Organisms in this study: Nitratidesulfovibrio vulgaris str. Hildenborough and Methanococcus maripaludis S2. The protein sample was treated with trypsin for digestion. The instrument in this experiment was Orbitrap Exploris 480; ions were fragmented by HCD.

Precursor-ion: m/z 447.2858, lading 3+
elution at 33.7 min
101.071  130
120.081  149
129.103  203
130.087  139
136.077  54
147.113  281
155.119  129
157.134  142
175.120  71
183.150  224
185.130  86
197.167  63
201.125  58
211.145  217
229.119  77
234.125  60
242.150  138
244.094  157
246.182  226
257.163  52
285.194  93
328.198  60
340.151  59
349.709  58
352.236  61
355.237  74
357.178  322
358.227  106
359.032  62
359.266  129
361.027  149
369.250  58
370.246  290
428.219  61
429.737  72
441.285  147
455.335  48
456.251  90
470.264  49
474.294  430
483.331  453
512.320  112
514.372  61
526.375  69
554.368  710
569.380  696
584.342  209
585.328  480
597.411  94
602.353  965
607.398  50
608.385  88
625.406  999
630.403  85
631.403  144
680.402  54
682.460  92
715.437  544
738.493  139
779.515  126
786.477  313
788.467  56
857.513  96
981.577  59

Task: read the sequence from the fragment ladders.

Precursor: m/z 447.2858; charge: 3+; neutral mass: 1338.836 Da.

From the C-terminus, the y series, with water plus one proton (19.018) as its origin:
y1 147.113: +128.095 = K
y2 246.182: +99.069 = V
y3 359.266: +113.084 = L/I
y4 474.294: +115.028 = D
y5 602.353: +128.059 = Q
y6 715.437: +113.084 = L/I
y7 786.477: +71.040 = A
y8 857.513: +71.036 = A
Interval from the last y ion to the full peptide (MH+): 482.33 = an unread stretch

b ions: N-terminus first, starting mass one proton (1.007):
b2 257.163: +256.156 = a mass that would fit K + Q
b3 370.246: +113.083 = L/I
b4 483.331: +113.085 = L/I
b5 554.368: +71.037 = A
b6 625.406: +71.038 = A
b7 738.493: +113.087 = L/I
b9 981.577: +243.084 = a mass that would fit D + Q, or E + N, or G + W
Between the last b ion and the whole peptide (MH+ - H2O): 340.26 = an unread stretch

Together the steps give <gap 256.156>LLAALQDLVK, with each open stretch written as its mass. Any L could be I.

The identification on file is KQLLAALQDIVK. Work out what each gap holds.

KQ accounts for the 256.156 gap (calc. 256.154).
Peptide mass: 1338.823 Da (calculated).

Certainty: high, 99%
Explained peaks: 147.113 (y1), 246.182 (y2), 359.266 (y3), 474.294 (y4), 602.353 (y5), 715.437 (y6), 786.477 (y7), 857.513 (y8), 257.163 (b2), 370.246 (b3), 483.331 (b4), 554.368 (b5), 625.406 (b6), 738.493 (b7), 981.577 (b9), 129.103 (y1-H2O), 130.087 (y1-NH3), 584.342 (y5-H2O), 585.328 (y5-NH3), 349.709 (y6-NH3(2+)), 352.236 (b3-H2O), 607.398 (b6-H2O), 608.385 (b6-NH3), 455.335 (a4), 526.375 (a5), 597.411 (a6), 441.285 (precursor-H2O(3+)), 157.134 (int LA-CO), 185.130 (int LA), 201.125 (int DI-CO), 229.119 (int DI), 242.150 (int QL), 244.094 (int QD), 355.237 (int QLL), 357.178 (int LQD), 369.250 (int LLAA), 428.219 (int ALQD), 456.251 (int QDIV), 470.264 (int LQDI), 101.071 (immonium Q)